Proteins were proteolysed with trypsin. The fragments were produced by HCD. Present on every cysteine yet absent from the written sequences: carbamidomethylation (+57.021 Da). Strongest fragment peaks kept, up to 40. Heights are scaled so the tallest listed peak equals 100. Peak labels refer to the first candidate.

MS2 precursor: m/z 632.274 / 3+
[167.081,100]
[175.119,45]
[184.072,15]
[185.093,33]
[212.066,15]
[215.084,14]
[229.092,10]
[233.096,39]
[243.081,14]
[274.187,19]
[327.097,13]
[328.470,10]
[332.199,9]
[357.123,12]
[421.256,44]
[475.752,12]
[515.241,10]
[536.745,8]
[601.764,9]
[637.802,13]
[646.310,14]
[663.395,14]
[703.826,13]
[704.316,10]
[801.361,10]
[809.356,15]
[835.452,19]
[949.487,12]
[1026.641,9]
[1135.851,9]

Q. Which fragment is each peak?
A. 175.12 y1, 274.19 y2, 421.26 y3, 663.40 y5, 332.20 y5++, 835.45 y7, 949.49 y8, 646.31 y11++, 703.83 y12++, 637.80 y11-NH3++, 809.36 y14-NH3++, 243.08 b2-H2O, 357.12 b3-H2O, 233.10 a2, 229.09 NN internal

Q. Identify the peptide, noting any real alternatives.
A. {"EMNNDNNNNGDNKFVR": 0.99}

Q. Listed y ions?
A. y1, y2, y3, y5, y7, y8, y11 and y12.

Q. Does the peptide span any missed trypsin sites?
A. Uncut after K13; total 1.

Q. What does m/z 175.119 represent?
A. The peak at m/z 175.119 is assigned to y1, which represents the last residue (R), charge 1+.